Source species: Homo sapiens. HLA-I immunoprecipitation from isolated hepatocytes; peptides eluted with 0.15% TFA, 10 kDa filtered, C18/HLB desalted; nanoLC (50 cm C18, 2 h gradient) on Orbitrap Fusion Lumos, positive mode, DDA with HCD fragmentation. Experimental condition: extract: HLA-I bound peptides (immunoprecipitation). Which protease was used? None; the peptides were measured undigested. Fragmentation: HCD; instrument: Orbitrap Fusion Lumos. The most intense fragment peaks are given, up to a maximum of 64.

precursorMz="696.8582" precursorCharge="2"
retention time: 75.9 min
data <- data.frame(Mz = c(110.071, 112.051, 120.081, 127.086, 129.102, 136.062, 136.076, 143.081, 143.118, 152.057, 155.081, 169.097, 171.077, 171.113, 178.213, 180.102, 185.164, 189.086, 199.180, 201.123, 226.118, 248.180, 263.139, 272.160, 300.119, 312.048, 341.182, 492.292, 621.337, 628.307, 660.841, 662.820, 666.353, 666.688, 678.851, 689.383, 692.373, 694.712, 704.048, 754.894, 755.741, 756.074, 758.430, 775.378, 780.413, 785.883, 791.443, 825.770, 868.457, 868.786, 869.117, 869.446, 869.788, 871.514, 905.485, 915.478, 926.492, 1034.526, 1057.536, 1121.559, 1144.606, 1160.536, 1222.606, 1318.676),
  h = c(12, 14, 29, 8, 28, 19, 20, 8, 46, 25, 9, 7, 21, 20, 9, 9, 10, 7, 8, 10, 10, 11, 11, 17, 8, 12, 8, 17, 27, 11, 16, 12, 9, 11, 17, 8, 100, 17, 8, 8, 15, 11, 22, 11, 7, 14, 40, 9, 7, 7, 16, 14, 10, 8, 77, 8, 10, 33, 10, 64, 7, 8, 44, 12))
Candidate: GITSENVAERFGI (confidence 0.99)
PTMs: none
Precursor mass error: -1.9 ppm
Matched intensity: 51%
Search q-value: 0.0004
Protein: 3-ketoacyl-CoA thiolase, peroxisomal (ACAA1, P09110)
Measured neutral mass: 1391.702 Da
Stretches of unproven order: G1-I2, F11-I13
Identified fragments:
692.373  y6
905.485  y8
1121.559  y10
143.118  a2
1222.606  y11
791.443  y7
1034.526  y9
120.081  immonium F
621.337  y5
171.077  internal-TS-H2O
171.113  b2
272.160  b3
492.292  y4
1318.676  y12-NH3
1057.536  b10
341.182  b4-H2O
189.086  internal-TS